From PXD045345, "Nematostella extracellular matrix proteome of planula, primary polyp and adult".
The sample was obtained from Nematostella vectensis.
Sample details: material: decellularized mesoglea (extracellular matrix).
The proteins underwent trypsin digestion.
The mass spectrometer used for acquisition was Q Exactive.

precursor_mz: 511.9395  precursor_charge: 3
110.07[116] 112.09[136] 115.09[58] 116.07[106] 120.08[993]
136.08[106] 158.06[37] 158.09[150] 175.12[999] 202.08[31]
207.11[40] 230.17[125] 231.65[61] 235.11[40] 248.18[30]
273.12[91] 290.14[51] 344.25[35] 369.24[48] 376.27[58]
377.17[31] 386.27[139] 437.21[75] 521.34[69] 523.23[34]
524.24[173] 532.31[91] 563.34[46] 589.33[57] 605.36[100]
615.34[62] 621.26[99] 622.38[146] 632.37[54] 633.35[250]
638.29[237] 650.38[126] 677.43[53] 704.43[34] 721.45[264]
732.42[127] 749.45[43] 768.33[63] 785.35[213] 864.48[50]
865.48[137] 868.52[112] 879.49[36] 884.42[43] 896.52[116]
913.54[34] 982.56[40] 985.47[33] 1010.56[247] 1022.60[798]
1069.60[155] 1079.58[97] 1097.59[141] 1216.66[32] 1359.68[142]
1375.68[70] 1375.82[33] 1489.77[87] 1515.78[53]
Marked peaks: 175.12: y1 +R; 290.14: y2 +D; 437.21: y3 +F; 524.24: y4 +S; 638.29: y5 +N; 785.35: y6 +F; 884.42: y7 +V; 985.47: y8 +T; 386.27: b1 +(+229.16)-R; 650.38: b3 +YT; 749.45: b4 +V; 896.52: b5 +F; 1010.56: b6 +N; 1097.59: b7 +S; 1359.68: b9 +FD; 158.09: y1-NH3; 273.12: y2-NH3; 621.26: y5-NH3; 768.33: y6-NH3; 532.31: b2-NH3; 632.37: b3-H2O; 633.35: b3-NH3; 732.42: b4-NH3; 879.49: b5-NH3; 1079.58: b7-H2O; 521.34: a2; 622.38: a3; 721.45: a4; 868.52: a5; 982.56: a6; 1069.60: a7; 202.08: internal-NS; 207.11: internal-SF-CO; 235.11: internal-SF; 112.09: imm. R-NH3; 120.08: imm. F; 136.08: imm. Y; 230.17: tag ion
Peptide: (+229.16)-RYTVFNSFDR (very high)
Modified residues: a TMT 6/10/11-plex tag on the N-terminus
Molecular formula: C67[13C]4H105N18[15N]O19
Backbone bonds with an ion: 9 of 9
Measured neutral mass: 1532.797 Da